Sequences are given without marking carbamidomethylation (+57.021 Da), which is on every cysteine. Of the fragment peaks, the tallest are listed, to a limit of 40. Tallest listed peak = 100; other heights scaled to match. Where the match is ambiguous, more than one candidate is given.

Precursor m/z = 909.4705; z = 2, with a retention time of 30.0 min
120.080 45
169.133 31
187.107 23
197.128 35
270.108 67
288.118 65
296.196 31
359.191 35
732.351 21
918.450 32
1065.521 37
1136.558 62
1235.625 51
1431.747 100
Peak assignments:
120.080 immonium F
169.133 internal VP-CO
187.107 internal SV
197.128 internal VP
270.108 b3-H2O
288.118 b3
296.196 internal VPV
732.351 y6
918.450 y8
1065.521 y9
1136.558 y10
1235.625 y11
1431.747 y13
Proposed peptide: ATDVPVVAFSVGEEELR
Certainty: 0.90
Mods: none | Calculated monoisotopic mass: 1816.9207 Da | Bond coverage: 7 of 16 | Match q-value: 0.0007 | Residues whose order the peaks leave open: A1-D3, P5-V6, S10-V11, G12-R17

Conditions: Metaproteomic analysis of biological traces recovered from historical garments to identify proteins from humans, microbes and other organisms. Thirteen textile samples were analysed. Sample conditions: material: biological traces on historical clothing; extract: SDS-PAGE single band, trypsin digest. The digestion used trypsin. Instrument: Orbitrap Astral.